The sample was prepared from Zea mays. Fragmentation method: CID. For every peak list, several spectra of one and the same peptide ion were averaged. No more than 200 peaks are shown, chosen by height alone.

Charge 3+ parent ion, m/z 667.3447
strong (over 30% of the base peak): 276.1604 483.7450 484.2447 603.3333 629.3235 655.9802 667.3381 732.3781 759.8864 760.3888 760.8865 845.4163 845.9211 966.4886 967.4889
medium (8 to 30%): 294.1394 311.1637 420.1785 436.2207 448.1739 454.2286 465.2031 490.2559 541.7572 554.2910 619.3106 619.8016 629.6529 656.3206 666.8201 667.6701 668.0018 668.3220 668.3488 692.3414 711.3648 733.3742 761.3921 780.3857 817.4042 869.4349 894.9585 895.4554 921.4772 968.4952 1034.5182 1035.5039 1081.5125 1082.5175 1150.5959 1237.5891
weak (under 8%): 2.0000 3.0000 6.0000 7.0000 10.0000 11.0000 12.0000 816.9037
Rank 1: NPVGNPLAGVDPHEIVDTR (confidence 99%)
Modified residues: none | Chemical formula: C86H138N26O29 | Theoretical neutral mass: 1999.0123 Da | Backbone bonds with an ion: 14 of 18 | From protein: Ferredoxin--nitrite reductase, chloroplastic (NIR, P17847) | Protein positions: 185-203 | Organism: Zea mays | Order not shown by the fragments: L7-A8, G9-V10, V16-D17, T18-R19
Peak assignments: 483.7450 y8++; 759.8864 y14++; 966.4886 y8; 760.3888 y14++ iso1; 732.3781 y6; 667.3381 precursor+++; 484.2447 y8++ iso1; 845.4163 y16++; 276.1604 y2; 967.4889 y8 iso1; 845.9211 y16++ iso1; 603.3333 y5; 760.8865 y14++ iso2; 629.3235 y18+++; 619.3106 y11++; 667.6701 precursor+++ iso1; 294.1394 b3-NH3; 733.3742 y6 iso1; 1081.5125 y9; 1034.5182 b11; 668.0018 precursor+++ iso2; 629.6529 y18+++ iso1; 619.8016 y11++ iso1; 1237.5891 y11; 761.3921 y14++ iso3; 311.1637 b3; 465.2031 b5-NH3; 895.4554 y17++ iso1; 968.4952 y8 iso2; 894.9585 y17++; 711.3648 y13++; 490.2559 y4; 869.4349 y7; 817.4042 y15++ iso1; 1082.5175 y9 iso1; 816.9037 y15++